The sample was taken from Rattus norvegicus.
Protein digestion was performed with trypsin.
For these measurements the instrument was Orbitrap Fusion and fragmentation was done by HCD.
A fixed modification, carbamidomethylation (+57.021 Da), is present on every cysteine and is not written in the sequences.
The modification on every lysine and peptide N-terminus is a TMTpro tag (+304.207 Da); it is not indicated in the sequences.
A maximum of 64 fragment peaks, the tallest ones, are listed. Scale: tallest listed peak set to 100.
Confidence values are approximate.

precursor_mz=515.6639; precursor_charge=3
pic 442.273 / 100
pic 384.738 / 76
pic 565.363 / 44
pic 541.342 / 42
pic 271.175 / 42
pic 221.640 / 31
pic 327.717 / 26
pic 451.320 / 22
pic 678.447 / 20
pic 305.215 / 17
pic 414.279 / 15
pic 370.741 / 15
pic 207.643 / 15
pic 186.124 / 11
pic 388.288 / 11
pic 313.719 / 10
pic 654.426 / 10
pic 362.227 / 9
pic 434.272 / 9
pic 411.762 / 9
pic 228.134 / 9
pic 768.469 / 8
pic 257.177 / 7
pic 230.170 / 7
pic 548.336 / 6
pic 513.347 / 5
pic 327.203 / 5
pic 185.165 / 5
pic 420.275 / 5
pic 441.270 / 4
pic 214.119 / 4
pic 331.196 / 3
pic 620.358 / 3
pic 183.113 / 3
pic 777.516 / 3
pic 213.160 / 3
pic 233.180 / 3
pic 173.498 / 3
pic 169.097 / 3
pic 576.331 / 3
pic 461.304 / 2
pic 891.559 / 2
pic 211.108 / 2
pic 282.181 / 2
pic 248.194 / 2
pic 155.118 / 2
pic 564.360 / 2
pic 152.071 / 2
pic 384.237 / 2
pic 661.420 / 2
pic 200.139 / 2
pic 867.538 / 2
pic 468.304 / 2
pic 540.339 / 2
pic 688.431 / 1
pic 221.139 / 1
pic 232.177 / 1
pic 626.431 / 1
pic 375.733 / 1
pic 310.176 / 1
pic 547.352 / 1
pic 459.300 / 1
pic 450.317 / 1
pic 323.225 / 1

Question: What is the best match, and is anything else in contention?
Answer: HVLNVLNK, probability 99%

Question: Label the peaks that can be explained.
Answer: 185.17 [int. VL-CO], 186.12 [int. NV-CO], 200.14 [int. LN-CO], 213.16 [int. VL], 214.12 [int. NV], 221.64 [b1++], 228.13 [int. LN], 271.18 [b2++], 305.22 [whole tag], 327.20 [int. VLN], 327.72 [b3++], 375.73 [b4-H2O++], 384.74 [b4++], 414.28 [a1], 434.27 [b5++], 442.27 [b1], 451.32 [y1], 513.35 [a2], 541.34 [b2], 547.35 [y2-H2O], 548.34 [y2-NH3], 565.36 [y2], 626.43 [a3], 654.43 [b3], 661.42 [y3-NH3], 678.45 [y3], 768.47 [b4], 777.52 [y4], 867.54 [b5], 891.56 [y5]